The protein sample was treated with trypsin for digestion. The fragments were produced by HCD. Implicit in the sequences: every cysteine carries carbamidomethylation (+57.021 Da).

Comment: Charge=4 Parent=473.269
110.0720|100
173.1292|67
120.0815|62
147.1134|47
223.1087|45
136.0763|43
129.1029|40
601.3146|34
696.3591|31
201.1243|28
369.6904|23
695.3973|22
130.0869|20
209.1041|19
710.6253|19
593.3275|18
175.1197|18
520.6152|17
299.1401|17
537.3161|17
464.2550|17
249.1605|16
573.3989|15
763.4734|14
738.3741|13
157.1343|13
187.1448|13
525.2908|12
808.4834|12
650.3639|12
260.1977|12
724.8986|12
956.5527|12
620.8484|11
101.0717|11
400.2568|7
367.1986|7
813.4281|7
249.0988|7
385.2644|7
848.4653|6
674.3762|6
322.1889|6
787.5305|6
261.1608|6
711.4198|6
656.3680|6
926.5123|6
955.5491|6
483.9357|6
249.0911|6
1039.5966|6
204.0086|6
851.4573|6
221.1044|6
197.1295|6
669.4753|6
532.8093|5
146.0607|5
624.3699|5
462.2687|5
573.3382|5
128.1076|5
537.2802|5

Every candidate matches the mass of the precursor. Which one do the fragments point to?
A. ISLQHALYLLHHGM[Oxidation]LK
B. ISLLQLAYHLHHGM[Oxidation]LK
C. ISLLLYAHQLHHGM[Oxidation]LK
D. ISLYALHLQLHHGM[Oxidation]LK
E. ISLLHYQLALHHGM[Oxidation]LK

A, peptide ISLQHALYLLHHGM[Oxidation]LK. Matched b and y ion counts: 15 for A, 9 for B, 9 for C, 9 for D and 9 for E.

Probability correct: 99%
Ion assignments:
mz,ion
101.0717,imm Q
110.0720,imm H
129.1029,y1-H2O
130.0869,y1-NH3
136.0763,imm Y
147.1134,y1
173.1292,a2
201.1243,b2
209.1041,int(HA)
260.1977,y2
322.1889,y8+++
369.6904,y6++
400.2568,y4-CH4SO
464.2550,y4
537.3161,y5-CH4SO
601.3146,y5
620.8484,y10++
624.3699,y11-CH4SO++
650.3639,b6
656.3680,y11++
674.3762,y6-CH4SO
724.8986,y12++
738.3741,y6
851.4573,y7
926.5123,b8
1039.5966,b9